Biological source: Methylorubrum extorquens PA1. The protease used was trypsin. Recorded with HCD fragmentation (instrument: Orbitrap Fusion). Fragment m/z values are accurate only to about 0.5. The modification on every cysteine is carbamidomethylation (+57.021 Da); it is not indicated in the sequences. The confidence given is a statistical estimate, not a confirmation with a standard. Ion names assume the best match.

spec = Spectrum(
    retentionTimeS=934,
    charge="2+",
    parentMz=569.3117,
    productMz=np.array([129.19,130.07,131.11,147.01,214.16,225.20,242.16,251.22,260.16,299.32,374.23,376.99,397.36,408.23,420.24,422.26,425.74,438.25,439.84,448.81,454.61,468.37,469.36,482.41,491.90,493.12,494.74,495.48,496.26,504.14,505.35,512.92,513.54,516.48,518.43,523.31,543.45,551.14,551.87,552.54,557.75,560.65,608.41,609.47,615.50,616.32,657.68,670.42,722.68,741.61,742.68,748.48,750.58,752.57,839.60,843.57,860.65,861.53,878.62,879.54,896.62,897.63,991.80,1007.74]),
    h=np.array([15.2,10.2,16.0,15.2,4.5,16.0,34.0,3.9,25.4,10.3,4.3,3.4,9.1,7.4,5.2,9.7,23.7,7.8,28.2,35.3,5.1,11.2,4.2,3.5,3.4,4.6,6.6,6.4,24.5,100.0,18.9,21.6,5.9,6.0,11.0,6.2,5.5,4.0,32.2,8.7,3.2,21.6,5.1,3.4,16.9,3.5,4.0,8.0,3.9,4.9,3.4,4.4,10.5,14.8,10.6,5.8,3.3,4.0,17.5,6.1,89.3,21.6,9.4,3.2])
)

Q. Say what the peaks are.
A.
m/z 129.19: y1-H2O
m/z 225.20: b2-NH3
m/z 242.16: b2
m/z 299.32: b3
m/z 376.99: y6++
m/z 397.36: y3
m/z 439.84: b8++ or y8-H2O++
m/z 448.81: y8++
m/z 468.37: y4
m/z 469.36: y4 M+1
m/z 495.48: a5
m/z 504.14: y9-H2O++
m/z 512.92: y9++
m/z 523.31: b5
m/z 560.65: precursor-H2O++
m/z 615.50: y5
m/z 616.32: y5 M+1
m/z 670.42: b6
m/z 741.61: b7
m/z 752.57: y6
m/z 839.60: y7
m/z 860.65: b8-H2O
m/z 861.53: b8-NH3
m/z 878.62: b8 or y8-H2O
m/z 896.62: y8
m/z 897.63: y8 M+1

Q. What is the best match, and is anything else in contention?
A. IQGSHFAHLK (high, 99%)

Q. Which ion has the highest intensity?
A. That's y9-H2O++ at m/z 504.14, in other words the last 9 residues (QGSHFAHLK), charge 2+ after loss of water.

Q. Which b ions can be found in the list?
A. b2, b3, b5, b6 and b7.